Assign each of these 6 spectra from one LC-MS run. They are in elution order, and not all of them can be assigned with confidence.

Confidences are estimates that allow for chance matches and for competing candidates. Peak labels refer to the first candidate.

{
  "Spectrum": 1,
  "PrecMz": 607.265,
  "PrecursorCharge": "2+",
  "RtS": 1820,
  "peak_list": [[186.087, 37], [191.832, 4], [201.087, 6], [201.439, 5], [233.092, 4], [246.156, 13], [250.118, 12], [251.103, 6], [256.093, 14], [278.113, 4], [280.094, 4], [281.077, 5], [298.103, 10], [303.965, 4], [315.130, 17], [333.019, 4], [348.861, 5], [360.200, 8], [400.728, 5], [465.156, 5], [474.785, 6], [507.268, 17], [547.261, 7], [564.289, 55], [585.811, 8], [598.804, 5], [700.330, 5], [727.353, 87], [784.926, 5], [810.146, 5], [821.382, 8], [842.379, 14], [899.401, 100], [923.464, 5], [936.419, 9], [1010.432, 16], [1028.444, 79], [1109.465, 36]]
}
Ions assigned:
- b2, 186.087
- internal AE, 201.087
- y2, 246.156
- b3-NH3, 298.103
- b3, 315.130
- y3, 360.200
- y4, 507.268
- y5-NH3, 547.261
- y5, 564.289
- y6, 727.353
- y7, 842.379
- y8, 899.401
- y9-H2O, 1010.432
- y9, 1028.444
Call: NAEGDYGFNAR [0.99]
From protein: Chaperonin GroEL (groEL, Q8KF02)
Protein positions: 472-482

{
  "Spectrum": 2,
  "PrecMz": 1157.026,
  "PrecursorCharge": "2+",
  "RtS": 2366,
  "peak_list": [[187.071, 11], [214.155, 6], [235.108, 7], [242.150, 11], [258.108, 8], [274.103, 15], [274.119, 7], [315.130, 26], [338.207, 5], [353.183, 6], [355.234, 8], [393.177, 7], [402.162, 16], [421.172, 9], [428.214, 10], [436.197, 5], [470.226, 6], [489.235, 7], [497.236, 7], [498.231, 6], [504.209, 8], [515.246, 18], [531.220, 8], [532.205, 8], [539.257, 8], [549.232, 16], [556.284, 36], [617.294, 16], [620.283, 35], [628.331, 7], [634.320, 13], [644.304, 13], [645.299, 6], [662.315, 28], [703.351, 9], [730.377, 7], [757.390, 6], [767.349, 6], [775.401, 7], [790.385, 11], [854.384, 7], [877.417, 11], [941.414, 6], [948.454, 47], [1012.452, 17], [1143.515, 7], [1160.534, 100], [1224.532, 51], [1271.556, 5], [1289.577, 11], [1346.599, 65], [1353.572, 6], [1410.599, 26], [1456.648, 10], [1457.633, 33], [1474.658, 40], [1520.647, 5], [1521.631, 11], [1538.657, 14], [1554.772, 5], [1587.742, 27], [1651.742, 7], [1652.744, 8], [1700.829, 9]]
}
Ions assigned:
- b2, 235.108
- internal SGE, 274.103
- b3-H2O, 274.119
- internal GEQ, 315.130
- internal QLI, 355.234
- a4, 393.177
- internal SGEQ, 402.162
- b4, 421.172
- internal GEQL, 428.214
- y4, 436.197
- b5-H2O, 531.220
- b5-NH3, 532.205
- b5, 549.232
- y6-CH4SO, 556.284
- y6, 620.283
- a6, 634.320
- b6-H2O, 644.304
- b6, 662.315
- y7-CH4SO, 703.351
- b7-H2O, 757.390
- y7, 767.349
- b7, 775.401
- y8-CH4SO, 790.385
- y8, 854.384
- y9-CH4SO, 877.417
- y9, 941.414
- y10-CH4SO, 948.454
- y10, 1012.452
- y12-CH4SO, 1160.534
- y12, 1224.532
- y13-CH4SO, 1289.577
- y14-CH4SO, 1346.599
- y13, 1353.572
- y14, 1410.599
- y15-CH4SO, 1474.658
- y15-H2O, 1520.647
- y15-NH3, 1521.631
- y15, 1538.657
- y16-CH4SO, 1587.742
- y16, 1651.742
- y16+i, 1652.744
- y17-CH4SO, 1700.829
Call: FSGEQLIQGEPDASSFPSGGM(+15.99)R [0.99]
From protein: Glutamine synthetase (glnA, Q8KCK4)
Protein positions: 100-121

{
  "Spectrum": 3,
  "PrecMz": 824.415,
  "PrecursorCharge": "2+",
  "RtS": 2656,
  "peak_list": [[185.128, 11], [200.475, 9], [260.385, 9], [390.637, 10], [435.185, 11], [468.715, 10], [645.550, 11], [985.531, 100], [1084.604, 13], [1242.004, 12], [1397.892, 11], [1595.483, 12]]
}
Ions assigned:
- b4, 435.185
- y9, 985.531
- y10, 1084.604
Call: TAFDEVPAELETVAR [0.60]

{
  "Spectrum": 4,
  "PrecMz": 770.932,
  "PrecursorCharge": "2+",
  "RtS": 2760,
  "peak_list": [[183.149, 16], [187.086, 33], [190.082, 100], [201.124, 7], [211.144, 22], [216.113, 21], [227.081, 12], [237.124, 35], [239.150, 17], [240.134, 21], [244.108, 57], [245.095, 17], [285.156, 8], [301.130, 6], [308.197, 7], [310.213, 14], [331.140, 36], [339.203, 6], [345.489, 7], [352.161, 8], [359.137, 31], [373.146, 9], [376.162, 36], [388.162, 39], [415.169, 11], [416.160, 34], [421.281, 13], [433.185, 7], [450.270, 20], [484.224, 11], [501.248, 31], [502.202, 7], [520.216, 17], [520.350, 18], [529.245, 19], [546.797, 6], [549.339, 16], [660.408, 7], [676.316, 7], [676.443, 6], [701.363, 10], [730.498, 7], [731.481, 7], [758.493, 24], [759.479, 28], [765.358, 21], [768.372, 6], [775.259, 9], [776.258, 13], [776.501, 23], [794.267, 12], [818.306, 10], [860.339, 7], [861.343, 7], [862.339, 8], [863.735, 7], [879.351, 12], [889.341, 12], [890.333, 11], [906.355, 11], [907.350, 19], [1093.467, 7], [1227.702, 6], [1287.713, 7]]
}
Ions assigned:
- y2, 237.124
- b2-H2O, 239.150
- b2-NH3, 240.134
- b4-NH3, 450.270
- b6-NH3, 660.408
- y7-CH4SO, 701.363
- b7-H2O, 758.493
- b7-NH3, 759.479
- y7, 765.358
- b7, 776.501
- b12-NH3, 1287.713
Call: QKPLPIVPM(+15.99)NGIFA [0.60]

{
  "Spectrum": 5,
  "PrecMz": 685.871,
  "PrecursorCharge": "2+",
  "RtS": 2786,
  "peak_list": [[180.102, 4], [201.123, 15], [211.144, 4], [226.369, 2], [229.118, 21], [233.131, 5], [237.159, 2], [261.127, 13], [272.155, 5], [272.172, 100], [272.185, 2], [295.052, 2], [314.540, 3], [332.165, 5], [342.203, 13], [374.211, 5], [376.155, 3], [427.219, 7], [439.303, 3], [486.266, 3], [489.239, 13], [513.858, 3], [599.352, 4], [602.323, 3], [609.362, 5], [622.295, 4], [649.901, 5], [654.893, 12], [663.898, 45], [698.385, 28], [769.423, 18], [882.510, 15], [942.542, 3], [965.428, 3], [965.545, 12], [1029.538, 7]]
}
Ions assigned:
- a2, 201.123
- b2, 229.118
- internal IM(+15.99)-CO, 233.131
- internal IM(+15.99), 261.127
- y2, 272.172
- internal M(+15.99)LA, 332.165
- b3, 342.203
- internal LIM(+15.99), 374.211
- internal PTLD, 427.219
- b4, 489.239
- b5, 602.323
- b6-CH4SO, 609.362
- y6, 698.385
- y7, 769.423
- y8, 882.510
- y9-CH4SO, 965.545
- y9, 1029.538
Call: DLIM(+15.99)LAPTLDPR [0.99]
From protein: Serine esterase (CT1856, Q8KBD2)
Protein positions: 48-59

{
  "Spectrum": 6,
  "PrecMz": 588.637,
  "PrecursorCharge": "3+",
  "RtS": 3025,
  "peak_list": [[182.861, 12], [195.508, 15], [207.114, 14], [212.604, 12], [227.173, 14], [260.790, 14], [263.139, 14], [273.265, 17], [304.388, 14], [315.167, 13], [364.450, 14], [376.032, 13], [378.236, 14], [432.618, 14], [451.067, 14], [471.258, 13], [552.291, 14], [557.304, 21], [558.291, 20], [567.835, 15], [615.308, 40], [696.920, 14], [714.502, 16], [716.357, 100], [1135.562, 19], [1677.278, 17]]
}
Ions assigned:
- y3-NH3, 315.167
- y5, 558.291
- y6, 615.308
- y7, 716.357
Call: AAAQAFIDFLTGPEGQK [0.60]

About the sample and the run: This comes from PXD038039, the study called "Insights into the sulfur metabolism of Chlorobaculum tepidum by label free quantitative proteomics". The biological material was derived from Chlorobaculum tepidum TLS. Lysis in S-TRAP buffer, TCEP/IAA, S-TRAP digestion, C18 desalting; nanoLC (C18, 45 min gradient for globules, 180 min for cells) on Orbitrap Fusion Lumos, DDA, HCD. Digestion: trypsin. Fragmentation mode: HCD.